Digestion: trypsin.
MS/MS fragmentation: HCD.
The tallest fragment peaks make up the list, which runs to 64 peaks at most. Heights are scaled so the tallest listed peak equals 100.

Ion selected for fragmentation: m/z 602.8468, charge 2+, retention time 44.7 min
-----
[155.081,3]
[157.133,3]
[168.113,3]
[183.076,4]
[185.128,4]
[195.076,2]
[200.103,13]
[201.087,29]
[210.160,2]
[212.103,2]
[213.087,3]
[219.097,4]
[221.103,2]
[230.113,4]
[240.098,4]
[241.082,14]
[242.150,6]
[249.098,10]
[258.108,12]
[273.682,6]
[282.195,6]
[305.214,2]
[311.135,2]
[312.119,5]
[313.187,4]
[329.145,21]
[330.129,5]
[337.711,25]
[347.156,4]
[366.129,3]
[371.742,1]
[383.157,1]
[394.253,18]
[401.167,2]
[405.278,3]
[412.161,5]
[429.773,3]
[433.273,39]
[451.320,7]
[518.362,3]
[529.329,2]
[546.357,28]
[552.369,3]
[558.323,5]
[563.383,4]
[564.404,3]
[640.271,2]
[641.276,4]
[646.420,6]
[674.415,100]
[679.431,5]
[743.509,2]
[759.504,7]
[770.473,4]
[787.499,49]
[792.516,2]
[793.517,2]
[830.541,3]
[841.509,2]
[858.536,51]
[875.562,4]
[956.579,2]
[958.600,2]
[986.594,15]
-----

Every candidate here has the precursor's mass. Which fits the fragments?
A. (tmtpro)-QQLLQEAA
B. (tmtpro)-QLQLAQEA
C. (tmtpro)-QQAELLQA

Choose B, (tmtpro)-QLQLAQEA. A count of matched b and y ions gives 3 for A, 8 for B and 1 for C.

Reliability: 99%
Fragment ions: 219.097 [y2]; 347.156 [y3]; 433.273 [b1]; 546.357 [b2]; 674.415 [b3]; 787.499 [b4]; 858.536 [b5]; 986.594 [b6]; 201.087 [y2-H2O]; 329.145 [y3-H2O]; 330.129 [y3-NH3]; 401.167 [y4-NH3]; 529.329 [b2-NH3]; 770.473 [b4-NH3]; 841.509 [b5-NH3]; 405.278 [a1]; 518.362 [a2]; 646.420 [a3]; 759.504 [a4]; 830.541 [a5]; 958.600 [a6]; 157.133 [int LA-CO]; 185.128 [int LA]; 200.103 [int AQ]; 230.113 [int QE-CO]; 240.098 [int QE-H2O]; 242.150 [int LQ]; 258.108 [int QE]; 313.187 [int QLA]; 305.214 [whole tag]